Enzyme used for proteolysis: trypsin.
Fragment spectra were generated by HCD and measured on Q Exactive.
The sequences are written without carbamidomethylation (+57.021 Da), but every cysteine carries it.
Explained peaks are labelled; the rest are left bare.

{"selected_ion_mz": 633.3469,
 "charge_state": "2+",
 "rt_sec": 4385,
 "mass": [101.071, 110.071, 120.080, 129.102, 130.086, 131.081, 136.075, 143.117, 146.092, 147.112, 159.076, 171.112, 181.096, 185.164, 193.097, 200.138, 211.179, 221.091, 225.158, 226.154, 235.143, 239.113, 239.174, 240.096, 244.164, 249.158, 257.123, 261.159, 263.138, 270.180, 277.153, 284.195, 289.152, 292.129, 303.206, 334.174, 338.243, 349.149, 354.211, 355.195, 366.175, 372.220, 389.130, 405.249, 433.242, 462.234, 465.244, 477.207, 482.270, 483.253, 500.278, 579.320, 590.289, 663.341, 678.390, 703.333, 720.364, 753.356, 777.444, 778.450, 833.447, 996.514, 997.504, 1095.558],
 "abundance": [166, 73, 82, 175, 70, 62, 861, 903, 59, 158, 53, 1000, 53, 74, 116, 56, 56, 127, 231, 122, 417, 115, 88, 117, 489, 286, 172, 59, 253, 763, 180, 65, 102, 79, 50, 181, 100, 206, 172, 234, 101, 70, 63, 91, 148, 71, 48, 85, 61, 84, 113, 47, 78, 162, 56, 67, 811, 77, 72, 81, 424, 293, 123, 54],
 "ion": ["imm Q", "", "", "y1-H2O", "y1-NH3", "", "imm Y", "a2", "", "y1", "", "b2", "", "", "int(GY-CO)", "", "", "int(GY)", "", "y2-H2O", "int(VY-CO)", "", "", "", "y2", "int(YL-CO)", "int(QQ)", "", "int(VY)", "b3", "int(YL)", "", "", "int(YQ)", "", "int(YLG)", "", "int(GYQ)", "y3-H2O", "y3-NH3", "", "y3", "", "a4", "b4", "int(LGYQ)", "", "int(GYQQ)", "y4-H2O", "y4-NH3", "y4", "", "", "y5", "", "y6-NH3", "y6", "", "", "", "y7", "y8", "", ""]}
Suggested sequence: GIVYLGYQQPK
Confidence in the match: firm, 99%
Modified residues: none
Calculated monoisotopic mass: 1264.6816 Da
Bonds covered: 9 of 10
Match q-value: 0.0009
Observed mass: 1264.679 Da